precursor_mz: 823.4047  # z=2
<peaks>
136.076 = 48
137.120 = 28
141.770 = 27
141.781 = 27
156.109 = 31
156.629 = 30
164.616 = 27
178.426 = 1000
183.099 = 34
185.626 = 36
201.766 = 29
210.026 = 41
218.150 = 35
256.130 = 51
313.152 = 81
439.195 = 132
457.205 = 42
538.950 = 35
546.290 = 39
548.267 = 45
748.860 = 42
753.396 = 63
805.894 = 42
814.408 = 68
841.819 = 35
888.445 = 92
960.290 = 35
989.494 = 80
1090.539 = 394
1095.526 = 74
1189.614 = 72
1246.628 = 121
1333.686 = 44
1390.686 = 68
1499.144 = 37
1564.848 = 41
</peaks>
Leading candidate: (fo)-QVGSGVTTDQVQAEAK (good, 90%)
Modifications: formylation on the N-terminus
Theoretical neutral mass: 1644.7955 Da
Precursor error: -0.4 ppm
Cleavages seen: 9 of 15
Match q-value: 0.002
Precursor neutral mass: 1644.795 Da
Explained peaks: 218.150 (y2) | 256.130 (b2) | 313.152 (b3) | 439.195 (b5-H2O) | 457.205 (b5) | 546.290 (y5) | 814.408 (parent-H2O^2) | 888.445 (y8) | 989.494 (y9) | 1090.539 (y10) | 1189.614 (y11) | 1246.628 (y12) | 1390.686 (y14)

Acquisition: Sample source (organism): Homo sapiens. Sample details: material: synovial fluid, immunoprecipitated; clinical group: rheumatoid arthritis. Proteolysis: trypsin. The measurements used Orbitrap Fusion Lumos as the mass spectrometer and HCD for fragmentation.